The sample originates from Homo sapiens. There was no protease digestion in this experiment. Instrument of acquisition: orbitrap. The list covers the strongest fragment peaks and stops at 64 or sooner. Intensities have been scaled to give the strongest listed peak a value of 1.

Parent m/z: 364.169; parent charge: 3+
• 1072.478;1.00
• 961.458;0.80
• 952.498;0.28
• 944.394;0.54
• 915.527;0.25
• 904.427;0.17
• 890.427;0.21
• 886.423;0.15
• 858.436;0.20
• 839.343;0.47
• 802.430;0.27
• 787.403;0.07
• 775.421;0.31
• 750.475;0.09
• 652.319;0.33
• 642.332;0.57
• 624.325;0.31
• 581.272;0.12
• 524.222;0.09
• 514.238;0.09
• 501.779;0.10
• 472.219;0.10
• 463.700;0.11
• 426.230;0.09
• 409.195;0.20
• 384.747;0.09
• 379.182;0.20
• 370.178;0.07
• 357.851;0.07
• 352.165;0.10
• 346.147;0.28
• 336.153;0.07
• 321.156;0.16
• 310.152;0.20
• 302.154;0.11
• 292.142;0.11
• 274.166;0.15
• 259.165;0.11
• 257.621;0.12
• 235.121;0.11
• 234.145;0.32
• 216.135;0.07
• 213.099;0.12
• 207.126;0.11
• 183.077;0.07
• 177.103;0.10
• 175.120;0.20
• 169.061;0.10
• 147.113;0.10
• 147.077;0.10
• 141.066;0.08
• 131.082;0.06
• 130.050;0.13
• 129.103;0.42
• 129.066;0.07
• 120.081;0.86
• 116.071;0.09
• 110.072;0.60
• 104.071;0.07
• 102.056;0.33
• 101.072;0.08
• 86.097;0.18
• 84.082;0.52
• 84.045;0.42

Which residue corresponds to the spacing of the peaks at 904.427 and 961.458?
Difference 57.031, in line with glycine (G) (residue mass 57.021).

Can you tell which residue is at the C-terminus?
The residue is lysine (K).

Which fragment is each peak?
ion	m/z
y1	147.113
y2	234.145
y5	642.332
y6++	379.182
y7	904.427
y8	961.458
y8+++	321.156
b8	944.394
y1-H2O	129.103
y2-H2O	216.135
y5-H2O	624.325
y6-H2O++	370.178
y7-H2O	886.423
y8-H2O++	472.219
b2-H2O	169.061
b7-H2O	839.343
a1	102.056
internal DHR	409.195
internal DHRD	524.222
imm. E-H2O	84.045
imm. K-NH3	84.082
imm. H	110.072
imm. F	120.081

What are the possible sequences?
EGFDHRDSK
Match probability: 0.99